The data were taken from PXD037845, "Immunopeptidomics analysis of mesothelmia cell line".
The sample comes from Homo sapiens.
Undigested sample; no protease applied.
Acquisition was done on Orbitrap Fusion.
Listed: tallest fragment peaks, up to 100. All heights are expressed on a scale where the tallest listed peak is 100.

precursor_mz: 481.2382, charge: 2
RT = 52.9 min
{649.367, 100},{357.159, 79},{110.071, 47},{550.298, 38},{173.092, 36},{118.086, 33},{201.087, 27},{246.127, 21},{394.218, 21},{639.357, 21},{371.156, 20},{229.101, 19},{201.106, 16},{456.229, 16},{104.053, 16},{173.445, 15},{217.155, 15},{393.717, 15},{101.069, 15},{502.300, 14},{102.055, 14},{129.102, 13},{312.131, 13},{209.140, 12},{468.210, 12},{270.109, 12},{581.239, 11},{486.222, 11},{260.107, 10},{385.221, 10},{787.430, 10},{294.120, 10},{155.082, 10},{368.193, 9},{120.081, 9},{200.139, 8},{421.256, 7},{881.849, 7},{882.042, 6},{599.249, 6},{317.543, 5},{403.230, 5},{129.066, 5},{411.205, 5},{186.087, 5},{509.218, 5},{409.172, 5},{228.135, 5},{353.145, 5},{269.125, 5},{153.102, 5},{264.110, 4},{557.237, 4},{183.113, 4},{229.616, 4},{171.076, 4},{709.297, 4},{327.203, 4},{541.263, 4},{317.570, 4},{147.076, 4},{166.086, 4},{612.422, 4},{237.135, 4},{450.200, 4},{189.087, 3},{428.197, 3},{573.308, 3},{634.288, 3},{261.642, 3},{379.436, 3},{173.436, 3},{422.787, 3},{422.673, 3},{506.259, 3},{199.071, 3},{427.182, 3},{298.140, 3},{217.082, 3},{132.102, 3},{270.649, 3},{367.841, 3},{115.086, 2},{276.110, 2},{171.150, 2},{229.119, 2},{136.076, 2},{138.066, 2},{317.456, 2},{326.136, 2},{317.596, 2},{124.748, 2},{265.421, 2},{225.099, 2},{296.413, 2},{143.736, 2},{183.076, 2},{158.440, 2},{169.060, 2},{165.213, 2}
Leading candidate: AESTPMQVV
Probability correct: 98%
Could also be: -
PTMs: none
Calculated mass: 960.4586 Da
Precursor error: +3.3 ppm
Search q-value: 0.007
Stretches of unproven order: A1-E2, S3-T4, M6-Q7
Peak annotations: 101.069 Q immonium; 102.055 E immonium; 104.053 M immonium; 118.086 y1; 173.092 a2; 183.076 b2-H2O; 201.087 b2; 217.155 y2; 270.109 b3-H2O; 327.203 y3-H2O; 371.156 b4-H2O; 468.210 b5-H2O; 486.222 b5; 573.308 y5; 599.249 b6-H2O